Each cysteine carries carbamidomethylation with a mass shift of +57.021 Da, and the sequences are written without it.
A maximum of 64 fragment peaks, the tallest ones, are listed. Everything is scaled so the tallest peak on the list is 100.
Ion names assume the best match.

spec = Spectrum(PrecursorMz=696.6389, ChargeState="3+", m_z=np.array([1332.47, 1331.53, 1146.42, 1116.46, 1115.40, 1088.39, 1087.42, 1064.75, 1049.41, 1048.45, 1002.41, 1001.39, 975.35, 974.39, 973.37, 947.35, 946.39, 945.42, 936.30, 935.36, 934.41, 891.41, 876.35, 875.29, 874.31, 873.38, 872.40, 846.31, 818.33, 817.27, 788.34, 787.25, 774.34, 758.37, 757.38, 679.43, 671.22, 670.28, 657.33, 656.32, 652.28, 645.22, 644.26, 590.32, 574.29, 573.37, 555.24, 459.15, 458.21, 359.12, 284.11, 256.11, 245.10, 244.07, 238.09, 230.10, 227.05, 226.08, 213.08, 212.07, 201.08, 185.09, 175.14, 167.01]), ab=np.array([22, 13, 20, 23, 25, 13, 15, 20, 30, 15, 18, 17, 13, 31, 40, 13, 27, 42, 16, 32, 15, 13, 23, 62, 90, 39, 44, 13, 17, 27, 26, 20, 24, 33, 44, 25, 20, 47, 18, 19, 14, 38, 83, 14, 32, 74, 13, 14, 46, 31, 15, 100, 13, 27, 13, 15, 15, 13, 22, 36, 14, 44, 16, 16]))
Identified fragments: y1 +R(+10.01) (185.09), y2 +A (256.11), y4 +SD (458.21), y5 +D (573.37), y6 +A (644.26), y7 +L (757.38), y8 +D (872.40), y9 +E (1001.39), y10 +N (1115.40), b5 (555.24), b6 +D (670.28), b7 +F (817.27), b8 +G (874.31), b9 +V (973.37), b10 +N (1087.42), b12 +ED (1331.53), y1-H2O (167.01), y2-H2O (238.09), b6-H2O (652.28), a8 (846.31), y4 M+1 (459.15), y5 M+1 (574.29), y6 M+1 (645.22), b6 M+1 (671.22), b7 M+1 (818.33), b8 M+1 (875.29), b9 M+1 (974.39)
Top hit: GDR(+10.01)SEDFGVNEDLADSDAR(+10.01)
Conf.: 0.99
Monoisotopic mass: 2086.8943 Da; Share of listed intensity explained: 56%; Species: Homo sapiens

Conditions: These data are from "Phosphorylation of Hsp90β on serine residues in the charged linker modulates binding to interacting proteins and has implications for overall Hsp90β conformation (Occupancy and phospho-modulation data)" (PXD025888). Material from Homo sapiens was analysed. Spectra were acquired on Orbitrap Fusion. Fragment masses are of low resolution, good to about 0.5 m/z.